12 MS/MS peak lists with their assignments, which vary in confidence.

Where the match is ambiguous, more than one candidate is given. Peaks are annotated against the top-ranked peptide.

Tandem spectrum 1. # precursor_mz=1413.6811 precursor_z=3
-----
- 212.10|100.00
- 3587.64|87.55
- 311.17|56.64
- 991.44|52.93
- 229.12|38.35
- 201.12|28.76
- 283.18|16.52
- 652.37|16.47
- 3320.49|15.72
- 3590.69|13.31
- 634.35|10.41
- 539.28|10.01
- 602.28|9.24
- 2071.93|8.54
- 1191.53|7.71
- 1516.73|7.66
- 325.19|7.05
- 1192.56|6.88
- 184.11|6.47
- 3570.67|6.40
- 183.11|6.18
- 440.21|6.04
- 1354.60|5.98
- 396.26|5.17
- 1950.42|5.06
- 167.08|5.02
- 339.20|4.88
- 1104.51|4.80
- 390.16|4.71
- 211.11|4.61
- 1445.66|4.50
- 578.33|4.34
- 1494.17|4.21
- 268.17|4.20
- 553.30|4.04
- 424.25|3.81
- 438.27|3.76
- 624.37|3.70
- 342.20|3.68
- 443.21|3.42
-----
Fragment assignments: 602.28 (y(4)+), 991.44 (y(7)+ +PYE), 1104.51 (y(8)+ +L), 1354.60 (y(10)+ +YS), 2071.93 (y(16)+), 3320.49 (y(27)+), 3587.64 (y(30)+ +PAV), 229.12 (b(2)+ +EV), 342.20 (b(3)+ +L), 553.30 (b(5)+ +PN), 652.37 (b(6)+ +V), 3570.67 (y(30)-NH3+), 211.11 (b(2)-H2O+), 634.35 (b(6)-H2O+), 201.12 (a(2)+), 624.37 (a(6)+), 184.11 (PN-CO internal), 212.10 (PN internal), 268.17 (VPA internal), 311.17 (PNV internal), 325.19 (LPN internal), 339.20 (PAVA internal), 390.16 (PYE internal), 424.25 (VLPN internal), 438.27 (PAVAV internal), 578.33 (PNVPAV internal)
Possible peptides:
* EVLPNVPAVAVFDTAFHQTMPEQSYLYSLPYEYYEK (confidence 90%)
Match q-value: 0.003 | Measured neutral mass: 4238.021 Da

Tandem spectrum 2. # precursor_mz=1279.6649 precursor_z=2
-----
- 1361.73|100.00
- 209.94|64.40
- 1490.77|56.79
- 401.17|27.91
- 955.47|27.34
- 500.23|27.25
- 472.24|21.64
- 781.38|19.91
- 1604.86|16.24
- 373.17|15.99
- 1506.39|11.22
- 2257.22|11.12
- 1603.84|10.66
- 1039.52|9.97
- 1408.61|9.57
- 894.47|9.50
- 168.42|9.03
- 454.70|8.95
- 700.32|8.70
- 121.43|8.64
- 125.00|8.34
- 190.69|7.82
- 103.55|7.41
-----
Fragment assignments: 781.38 (y(7)+), 894.47 (y(8)+ +I), 1361.73 (y(13)+), 1490.77 (y(14)+ +E), 1603.84 (y(15)+ +I), 401.17 (b(4)+), 500.23 (b(5)+ +V), 955.47 (b(9)+), 472.24 (y(4)-H2O+), 373.17 (a(4)+), 1604.86 (y(15)+ iso1)
Possible peptides:
* VGDEVVENLIEPLLSGIYAGDIDK (confidence 90%)
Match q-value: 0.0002 | Measured neutral mass: 2557.315 Da

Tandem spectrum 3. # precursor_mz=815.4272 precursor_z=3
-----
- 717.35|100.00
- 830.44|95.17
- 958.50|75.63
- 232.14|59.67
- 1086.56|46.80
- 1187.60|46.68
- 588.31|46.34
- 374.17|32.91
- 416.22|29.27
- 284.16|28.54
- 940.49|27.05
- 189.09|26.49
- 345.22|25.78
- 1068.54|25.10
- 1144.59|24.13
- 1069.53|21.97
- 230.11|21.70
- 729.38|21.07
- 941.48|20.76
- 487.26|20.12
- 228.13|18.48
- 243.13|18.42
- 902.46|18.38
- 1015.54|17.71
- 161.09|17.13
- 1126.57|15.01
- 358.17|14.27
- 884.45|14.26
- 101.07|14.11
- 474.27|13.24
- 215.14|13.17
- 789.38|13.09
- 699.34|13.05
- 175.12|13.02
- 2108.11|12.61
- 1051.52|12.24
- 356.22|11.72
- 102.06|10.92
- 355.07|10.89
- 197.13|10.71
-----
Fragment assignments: 175.12 (y(1)+ +R), 232.14 (y(2)+ +G), 345.22 (y(3)+ +L), 474.27 (y(4)+ +E), 588.31 (y(5)+ +N), 717.35 (y(6)+ +E), 830.44 (y(7)+ +I), 958.50 (y(8)+ +Q), 1086.56 (y(9)+ +Q), 1187.60 (y(10)+ +T), 189.09 (b(2)+ +TS), 416.22 (b(4)+ +LN), 789.38 (b(7)+ +PFE), 902.46 (b(8)+ +L), 1015.54 (b(9)+ +L), 1144.59 (b(10)+ +E), 699.34 (y(6)-H2O+), 940.49 (y(8)-H2O+), 941.48 (y(8)-NH3+), 1068.54 (y(9)-H2O+), 1069.53 (y(9)-NH3+), 284.16 (b(3)-H2O+), 884.45 (b(8)-H2O+), 161.09 (a(2)+), 197.13 (LT-H2O internal), 215.14 (LT internal), 228.13 (LN internal), 230.11 (TQ internal), 243.13 (EL internal), 356.22 (ELL internal), 358.17 (TQQ internal), 374.17 (PFE internal), 487.26 (PFEL internal), 729.38 (PFELLE internal), 101.07 (Q immonium), 102.06 (E immonium)
Possible peptides:
* TSLNPFELLELTQQIENELGR (confidence 99%)
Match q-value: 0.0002 | Measured neutral mass: 2443.260 Da

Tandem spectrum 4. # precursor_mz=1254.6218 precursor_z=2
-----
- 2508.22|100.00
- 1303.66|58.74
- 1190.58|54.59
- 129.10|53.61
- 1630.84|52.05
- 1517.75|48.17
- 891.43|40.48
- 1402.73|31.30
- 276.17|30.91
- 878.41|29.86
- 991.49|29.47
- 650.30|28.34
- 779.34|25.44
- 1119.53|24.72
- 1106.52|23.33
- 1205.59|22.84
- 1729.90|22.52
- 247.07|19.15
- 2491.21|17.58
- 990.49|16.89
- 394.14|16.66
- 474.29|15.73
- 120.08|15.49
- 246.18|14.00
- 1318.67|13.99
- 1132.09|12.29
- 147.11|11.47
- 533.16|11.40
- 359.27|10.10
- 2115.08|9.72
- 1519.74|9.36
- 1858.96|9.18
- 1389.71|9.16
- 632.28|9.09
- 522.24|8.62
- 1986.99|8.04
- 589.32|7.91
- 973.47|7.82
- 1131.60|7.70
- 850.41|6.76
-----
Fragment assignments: 147.11 (y(1)+ +K), 246.18 (y(2)+ +V), 359.27 (y(3)+ +I), 474.29 (y(4)+ +D), 589.32 (y(5)+ +D), 891.43 (y(7)+ +C[+71.0371]Q), 990.49 (y(8)+ +V), 1119.53 (y(9)+ +E), 1190.58 (y(10)+ +A), 1303.66 (y(11)+ +L), 1402.73 (y(12)+ +V), 1517.75 (y(13)+ +D), 1630.84 (y(14)+ +L), 1729.90 (y(15)+ +V), 1858.96 (y(16)+ +E), 1986.99 (y(17)+ +Q), 1131.60 (y(19)++ +FK), 247.07 (b(2)+ +MD), 394.14 (b(3)+ +F), 522.24 (b(4)+ +K), 650.30 (b(5)+ +Q), 779.34 (b(6)+ +E), 878.41 (b(7)+ +V), 991.49 (b(8)+ +L), 1106.52 (b(9)+ +D), 1205.59 (b(10)+ +V), 1318.67 (b(11)+ +L), 1389.71 (b(12)+ +A), 129.10 (y(1)-H2O+), 632.28 (b(5)-H2O+), 850.41 (a(7)+), 276.17 (FK internal), 533.16 (C[+71.0371]QDD internal), 120.08 (F immonium), 1132.09 (y(19)++ iso1)
Possible peptides:
* MDFKQEVLDVLAEVC[+71.0371]QDDIVK (confidence 90%)
Measured neutral mass: 2507.229 Da

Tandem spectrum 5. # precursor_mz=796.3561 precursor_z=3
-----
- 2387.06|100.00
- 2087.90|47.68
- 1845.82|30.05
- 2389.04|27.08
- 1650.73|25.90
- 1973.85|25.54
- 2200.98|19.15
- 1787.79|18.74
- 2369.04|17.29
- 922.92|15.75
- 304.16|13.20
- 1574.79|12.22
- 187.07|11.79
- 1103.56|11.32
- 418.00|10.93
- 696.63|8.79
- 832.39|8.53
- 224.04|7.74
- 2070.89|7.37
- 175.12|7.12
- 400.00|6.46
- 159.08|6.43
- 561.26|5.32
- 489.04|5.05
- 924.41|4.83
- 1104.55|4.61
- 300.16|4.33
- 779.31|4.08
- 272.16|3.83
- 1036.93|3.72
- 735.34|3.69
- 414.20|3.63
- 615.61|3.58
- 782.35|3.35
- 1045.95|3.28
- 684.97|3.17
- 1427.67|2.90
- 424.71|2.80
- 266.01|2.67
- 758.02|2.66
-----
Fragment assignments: 175.12 (y(1)+ +R), 304.16 (y(2)+ +E), 561.26 (y(5)+ +GAE), 832.39 (y(7)+ +RD), 782.35 (y(13)++), 1650.73 (y(14)+ +S), 1787.79 (y(15)+ +H), 922.92 (y(16)++ +G), 1973.85 (y(17)+ +E), 2087.90 (y(18)+ +N), 696.63 (y(18)+++), 2200.98 (y(19)+ +I), 187.07 (b(2)+ +DA), 300.16 (b(3)+ +I), 414.20 (b(4)+ +N), 2070.89 (y(18)-NH3+), 159.08 (a(2)+), 272.16 (a(3)+), 2387.06 (parent+)
Possible peptides:
* DAINEGHSEVC[+71.0371]TIDRDGAEER (confidence 90%)
Measured neutral mass: 2386.046 Da

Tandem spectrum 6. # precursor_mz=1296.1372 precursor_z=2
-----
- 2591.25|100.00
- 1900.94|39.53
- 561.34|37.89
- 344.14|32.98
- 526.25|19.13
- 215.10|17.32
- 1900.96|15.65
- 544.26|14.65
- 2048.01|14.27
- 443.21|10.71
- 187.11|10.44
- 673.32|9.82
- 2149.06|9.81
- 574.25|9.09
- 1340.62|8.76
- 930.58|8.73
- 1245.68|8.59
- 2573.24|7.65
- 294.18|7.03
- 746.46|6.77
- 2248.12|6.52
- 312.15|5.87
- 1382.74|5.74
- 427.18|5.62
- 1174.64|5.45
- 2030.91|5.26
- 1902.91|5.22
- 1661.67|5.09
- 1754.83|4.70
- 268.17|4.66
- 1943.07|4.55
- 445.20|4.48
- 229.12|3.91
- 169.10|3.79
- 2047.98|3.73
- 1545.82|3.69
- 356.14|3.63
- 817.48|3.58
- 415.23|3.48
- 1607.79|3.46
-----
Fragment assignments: 294.18 (y(2)+ +FK), 561.34 (y(5)+ +PAV), 746.46 (y(7)+ +GK), 817.48 (y(8)+ +A), 930.58 (y(9)+ +L), 1174.64 (y(11)+ +ED), 1245.68 (y(12)+ +A), 1382.74 (y(13)+ +H), 1545.82 (y(14)+ +Y), 1900.94 (y(17)+ +PEE), 2048.01 (y(18)+ +F), 2149.06 (y(19)+ +T), 2248.12 (y(20)+ +V), 215.10 (b(2)+ +DV), 344.14 (b(3)+ +E), 443.21 (b(4)+ +V), 544.26 (b(5)+ +T), 1661.67 (b(14)+), 2030.91 (b(18)+), 526.25 (b(5)-H2O+), 673.32 (b(6)-H2O+), 187.11 (a(2)+), 2591.25 (parent+), 169.10 (PA internal), 229.12 (VE internal), 268.17 (PAV internal), 356.14 (PEE internal)
Possible peptides:
* DVEVTFPEEYHAEDLAGKPAVFK (confidence 99%)
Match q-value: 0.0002 | Measured neutral mass: 2590.260 Da

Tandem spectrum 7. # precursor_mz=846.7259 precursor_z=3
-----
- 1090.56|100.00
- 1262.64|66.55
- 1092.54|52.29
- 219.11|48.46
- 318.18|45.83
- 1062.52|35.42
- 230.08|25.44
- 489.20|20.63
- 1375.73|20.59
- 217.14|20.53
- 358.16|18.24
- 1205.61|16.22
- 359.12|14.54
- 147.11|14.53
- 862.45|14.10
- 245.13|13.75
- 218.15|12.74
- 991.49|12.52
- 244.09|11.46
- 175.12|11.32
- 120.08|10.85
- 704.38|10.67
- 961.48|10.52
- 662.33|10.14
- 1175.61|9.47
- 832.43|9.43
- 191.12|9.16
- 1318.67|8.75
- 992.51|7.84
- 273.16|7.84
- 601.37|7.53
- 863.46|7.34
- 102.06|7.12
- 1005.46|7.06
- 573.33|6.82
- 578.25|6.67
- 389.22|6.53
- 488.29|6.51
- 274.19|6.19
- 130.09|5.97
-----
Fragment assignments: 147.11 (y(1)+ +K), 218.15 (y(2)+ +A), 573.33 (y(5)+ +NQL), 704.38 (y(6)+ +M), 832.43 (y(7)+ +Q), 961.48 (y(8)+ +E), 1062.52 (y(9)+ +T), 1175.61 (y(10)+ +I), 230.08 (b(2)+ +ND), 359.12 (b(3)+ +E), 130.09 (y(1)-NH3+), 578.25 (PYTTD internal), 102.06 (E immonium)
Possible peptides:
* NDEPYTTDAINEITEQMNQLAK (confidence 90%)
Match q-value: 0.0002 | Measured neutral mass: 2537.156 Da

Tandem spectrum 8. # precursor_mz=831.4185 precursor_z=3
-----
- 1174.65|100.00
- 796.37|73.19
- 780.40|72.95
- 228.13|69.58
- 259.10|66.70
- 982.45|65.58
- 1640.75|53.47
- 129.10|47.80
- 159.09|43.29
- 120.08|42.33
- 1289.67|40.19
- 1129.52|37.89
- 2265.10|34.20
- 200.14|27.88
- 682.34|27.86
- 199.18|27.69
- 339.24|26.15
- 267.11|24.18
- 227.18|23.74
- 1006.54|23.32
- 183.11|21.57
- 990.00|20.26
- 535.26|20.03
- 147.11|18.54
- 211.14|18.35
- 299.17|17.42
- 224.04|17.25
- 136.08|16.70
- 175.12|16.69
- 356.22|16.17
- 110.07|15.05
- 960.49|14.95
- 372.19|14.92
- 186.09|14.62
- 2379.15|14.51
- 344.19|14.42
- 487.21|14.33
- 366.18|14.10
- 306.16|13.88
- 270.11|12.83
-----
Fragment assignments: 175.12 (y(1)+ +R), 306.16 (y(2)+ +M), 535.26 (y(4)+ +TQ), 682.34 (y(5)+ +F), 796.37 (y(6)+ +N), 982.45 (y(7)+ +W), 1129.52 (y(8)+ +F), 1640.75 (y(13)+), 990.00 (y(16)++ +PLK), 2265.10 (y(19)+ +ANT), 2379.15 (y(20)+ +N), 228.13 (b(2)+ +IN), 299.17 (b(3)+ +A), 200.14 (a(2)+), 186.09 (NA internal), 211.14 (PL internal), 270.11 (PGD internal), 339.24 (PLK internal), 120.08 (F immonium), 159.09 (W immonium)
Possible peptides:
* INANTPLKPGDEIFWNFTQMR (confidence 50%)
* LNANTPLKPGDEIFWNFTQMR (confidence 50%)
Measured neutral mass: 2491.234 Da

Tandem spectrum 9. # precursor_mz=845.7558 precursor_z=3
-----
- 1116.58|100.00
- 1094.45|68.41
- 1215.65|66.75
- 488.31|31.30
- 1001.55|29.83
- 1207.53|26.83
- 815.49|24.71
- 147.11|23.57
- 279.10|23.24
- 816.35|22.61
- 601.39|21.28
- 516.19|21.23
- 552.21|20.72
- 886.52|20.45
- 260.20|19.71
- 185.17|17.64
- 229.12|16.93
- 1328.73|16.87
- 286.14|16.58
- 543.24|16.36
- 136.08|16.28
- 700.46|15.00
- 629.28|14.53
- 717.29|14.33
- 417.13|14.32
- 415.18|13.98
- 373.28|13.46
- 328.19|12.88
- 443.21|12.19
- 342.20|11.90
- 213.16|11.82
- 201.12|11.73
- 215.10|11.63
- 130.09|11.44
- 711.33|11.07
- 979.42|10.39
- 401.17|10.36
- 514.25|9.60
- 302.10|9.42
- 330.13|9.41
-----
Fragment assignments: 147.11 (y(1)+ +K), 260.20 (y(2)+ +I), 373.28 (y(3)+ +I), 488.31 (y(4)+ +D), 601.39 (y(5)+ +I), 700.46 (y(6)+ +V), 815.49 (y(7)+ +D), 886.52 (y(8)+ +A), 1001.55 (y(9)+ +D), 1116.58 (y(10)+ +D), 1215.65 (y(11)+ +V), 1328.73 (y(12)+ +L), 286.14 (b(3)+ +ADV), 415.18 (b(4)+ +E), 543.24 (b(5)+ +Q), 717.29 (b(6)+ +C[+71.0371]), 816.35 (b(7)+ +V), 979.42 (b(8)+ +Y), 1094.45 (b(9)+ +D), 1207.53 (b(10)+ +I), 130.09 (y(1)-NH3+), 185.17 (LV-CO internal), 201.12 (VE-CO internal), 213.16 (LV internal), 215.10 (DV internal), 229.12 (VE internal), 279.10 (YD internal), 302.10 (DDA internal), 328.19 (LVD internal), 330.13 (VDD internal), 342.20 (DIL internal), 401.17 (VDDA internal), 417.13 (DDAD internal), 443.21 (LVDD internal), 552.21 (C[+71.0371]VYD internal), 136.08 (Y immonium)
Possible peptides:
* ADVEQC[+71.0371]VYDILVDDADVIDIIK (confidence 90%)
Measured neutral mass: 2534.246 Da

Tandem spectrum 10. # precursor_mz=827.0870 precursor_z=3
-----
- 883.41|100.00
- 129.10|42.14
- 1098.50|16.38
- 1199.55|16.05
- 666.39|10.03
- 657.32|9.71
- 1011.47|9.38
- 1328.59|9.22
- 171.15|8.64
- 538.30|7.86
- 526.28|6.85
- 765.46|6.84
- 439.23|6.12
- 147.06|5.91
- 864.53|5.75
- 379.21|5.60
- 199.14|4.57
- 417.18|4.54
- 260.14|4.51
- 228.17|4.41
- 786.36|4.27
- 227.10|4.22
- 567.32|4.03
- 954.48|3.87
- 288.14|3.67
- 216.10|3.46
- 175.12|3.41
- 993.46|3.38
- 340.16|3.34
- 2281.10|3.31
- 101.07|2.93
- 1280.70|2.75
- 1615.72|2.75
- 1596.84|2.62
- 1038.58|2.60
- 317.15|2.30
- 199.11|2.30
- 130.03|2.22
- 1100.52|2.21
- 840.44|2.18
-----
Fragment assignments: 175.12 (y(1)+ +R), 379.21 (y(3)+ +GF), 526.28 (y(4)+ +F), 657.32 (y(5)+ +M), 786.36 (y(6)+ +E), 883.41 (y(7)+ +P), 1011.47 (y(8)+ +Q), 1098.50 (y(9)+ +S), 1199.55 (y(10)+ +T), 1328.59 (y(11)+ +E), 1615.72 (y(13)+ +C[+71.0371]L), 2281.10 (y(20)+), 199.14 (b(2)+ +VV), 666.39 (b(7)+), 765.46 (b(8)+ +V), 864.53 (b(9)+ +V), 1038.58 (b(10)+ +C[+71.0371]), 1280.70 (b(12)+ +LE), 1596.84 (b(15)+ +TSQ), 993.46 (y(8)-H2O+), 567.32 (b(11)-H2O++), 171.15 (a(2)+), 199.11 (PE-CO internal), 216.10 (SQ internal), 227.10 (PE internal), 228.17 (VK internal), 260.14 (C[+71.0371]L-CO internal), 288.14 (C[+71.0371]L internal), 317.15 (TSQ internal), 340.16 (PGGQ internal), 417.18 (C[+71.0371]LE internal), 439.23 (PGGQV internal), 538.30 (PGGQVV internal), 101.07 (Q immonium)
Possible peptides:
* VVKPGGQVVC[+71.0371]LETSQPEMFGFR (confidence 90%)
Measured neutral mass: 2478.239 Da

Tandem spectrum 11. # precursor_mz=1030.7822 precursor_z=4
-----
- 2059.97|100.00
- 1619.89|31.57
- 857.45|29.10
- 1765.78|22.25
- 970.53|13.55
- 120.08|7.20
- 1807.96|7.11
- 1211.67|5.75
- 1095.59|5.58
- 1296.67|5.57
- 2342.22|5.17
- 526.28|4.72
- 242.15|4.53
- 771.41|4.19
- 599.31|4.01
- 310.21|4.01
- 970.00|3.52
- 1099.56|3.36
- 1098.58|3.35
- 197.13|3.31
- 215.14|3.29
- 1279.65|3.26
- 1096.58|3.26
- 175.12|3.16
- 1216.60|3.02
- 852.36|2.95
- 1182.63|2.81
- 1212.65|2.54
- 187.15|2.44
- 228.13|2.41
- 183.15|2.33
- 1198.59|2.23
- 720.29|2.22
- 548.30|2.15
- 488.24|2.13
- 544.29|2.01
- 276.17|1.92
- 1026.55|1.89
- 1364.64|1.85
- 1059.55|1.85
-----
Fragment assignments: 488.24 (y(4)+), 771.41 (y(7)+ +GIL), 1095.59 (y(10)+ +PQV), 548.30 (y(10)++), 1182.63 (y(11)+ +S), 1296.67 (y(12)+ +N), 1619.89 (y(15)+ +PIL), 1807.96 (y(17)+ +ST), 970.00 (y(18)++ +M), 1026.55 (y(19)++ +L), 1098.58 (y(21)++ +GS), 1279.65 (y(25)++), 215.14 (b(2)+ +LT), 544.29 (b(5)+ +LSE), 197.13 (b(2)-H2O+), 310.21 (b(3)-H2O+), 526.28 (b(5)-H2O+), 1216.60 (b(12)-H2O+), 187.15 (a(2)+), 120.08 (F immonium)
Possible peptides:
* LTLSELQGGSFTITNGGTFGSLMSTPILNSPQVGILGM(+15.99)HK (confidence 90%)
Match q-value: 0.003 | Measured neutral mass: 4119.100 Da

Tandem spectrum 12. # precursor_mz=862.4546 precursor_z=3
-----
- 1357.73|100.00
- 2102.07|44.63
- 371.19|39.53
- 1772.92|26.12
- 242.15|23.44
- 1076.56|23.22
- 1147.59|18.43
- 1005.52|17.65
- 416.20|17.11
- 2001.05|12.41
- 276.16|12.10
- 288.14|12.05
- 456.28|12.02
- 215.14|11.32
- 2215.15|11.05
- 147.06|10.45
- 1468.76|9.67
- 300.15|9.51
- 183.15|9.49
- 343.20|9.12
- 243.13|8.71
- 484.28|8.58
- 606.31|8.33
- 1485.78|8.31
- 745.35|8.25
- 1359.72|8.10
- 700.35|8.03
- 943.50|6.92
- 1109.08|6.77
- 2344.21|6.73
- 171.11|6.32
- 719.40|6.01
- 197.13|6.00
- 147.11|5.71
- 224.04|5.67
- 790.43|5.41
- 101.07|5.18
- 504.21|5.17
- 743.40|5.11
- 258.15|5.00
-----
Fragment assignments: 147.11 (y(1)+ +K), 276.16 (y(2)+ +E), 606.31 (y(5)+ +SKD), 719.40 (y(6)+ +L), 790.43 (y(7)+ +A), 1005.52 (y(10)+ +GSA), 1076.56 (y(11)+ +A), 1147.59 (y(12)+ +A), 1357.73 (y(14)+ +PL), 1485.78 (y(15)+ +Q), 743.40 (y(15)++), 1772.92 (y(17)+ +C[+71.0371]L), 943.50 (y(18)++ +I), 2001.05 (y(19)+ +D), 2102.07 (y(20)+ +T), 2215.15 (y(21)+ +I), 2344.21 (y(22)+ +E), 242.15 (b(3)+ +AGI), 371.19 (b(4)+ +E), 484.28 (b(5)+ +I), 700.35 (b(7)+ +TD), 258.15 (y(2)-H2O+), 1468.76 (y(15)-NH3+), 101.07 (a(2)+), 343.20 (a(4)+), 456.28 (a(5)+), 171.11 (GI internal), 197.13 (IT-H2O internal), 215.14 (IT internal), 243.13 (IE internal), 288.14 (IC[+71.0371] internal), 300.15 (GIE internal), 416.20 (C[+71.0371]LQ internal), 504.21 (TDIC[+71.0371] internal)
Possible peptides:
* AGIEITDIC[+71.0371]LQPLAAGSAALSKDEK (confidence 90%)
Measured neutral mass: 2584.342 Da

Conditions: The sample comes from Bacillus subtilis subsp. subtilis str. 168. In-cell crosslinking mass spectrometry (DSSO crosslinker) and co-fractionation mass spectrometry were combined to identify protein–protein interactions in Bacillus subtilis 168. The interactions were then modelled with AlphaFold-Multimer. A whole-cell label-free proteome of untreated cells was used to estimate protein abundance. Protease used: trypsin. For these measurements the instrument was Q Exactive.